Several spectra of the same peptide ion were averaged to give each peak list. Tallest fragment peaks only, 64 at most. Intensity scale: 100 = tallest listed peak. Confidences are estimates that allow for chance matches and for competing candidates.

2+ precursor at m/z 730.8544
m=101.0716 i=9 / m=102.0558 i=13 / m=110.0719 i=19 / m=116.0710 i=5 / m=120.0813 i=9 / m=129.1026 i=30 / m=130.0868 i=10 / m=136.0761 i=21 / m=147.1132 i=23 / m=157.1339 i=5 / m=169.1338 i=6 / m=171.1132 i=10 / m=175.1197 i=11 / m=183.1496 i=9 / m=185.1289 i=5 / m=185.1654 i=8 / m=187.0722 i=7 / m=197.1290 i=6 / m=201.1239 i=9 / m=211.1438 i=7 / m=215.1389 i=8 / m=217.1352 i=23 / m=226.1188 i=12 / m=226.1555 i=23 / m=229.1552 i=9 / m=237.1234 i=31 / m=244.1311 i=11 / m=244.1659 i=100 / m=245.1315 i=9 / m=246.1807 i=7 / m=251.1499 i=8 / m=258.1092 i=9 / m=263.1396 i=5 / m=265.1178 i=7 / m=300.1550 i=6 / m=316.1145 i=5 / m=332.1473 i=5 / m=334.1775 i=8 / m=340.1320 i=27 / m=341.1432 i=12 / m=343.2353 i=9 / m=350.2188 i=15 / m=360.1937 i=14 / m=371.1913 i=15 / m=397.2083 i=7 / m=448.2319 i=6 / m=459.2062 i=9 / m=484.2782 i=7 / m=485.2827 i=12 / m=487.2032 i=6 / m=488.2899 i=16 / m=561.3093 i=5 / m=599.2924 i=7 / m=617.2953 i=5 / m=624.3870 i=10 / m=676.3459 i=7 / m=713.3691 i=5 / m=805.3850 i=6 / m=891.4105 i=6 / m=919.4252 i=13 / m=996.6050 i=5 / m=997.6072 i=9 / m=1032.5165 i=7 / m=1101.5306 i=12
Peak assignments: [(175.1197, "y1"), (448.2319, "y3"), (561.3093, "y4"), (676.3459, "y5"), (805.3850, "y6"), (919.4252, "y7"), (1032.5165, "y8"), (171.1132, "b2"), (300.1550, "b3"), (102.0558, "imm E")]
Suggested sequence: LGEELNEDIAW[Oxidation]R, 90%
PTMs: oxidation on W11 | Elemental formula: C63H97N17O23 | Explained intensity: 11% | Backbone bonds with an ion: 9 of 11 | Protein match: Phosphomannomutase (manB, P24175) | Taxon: Escherichia coli

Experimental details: The sample comes from Escherichia coli. Method used for fragmentation: HCD.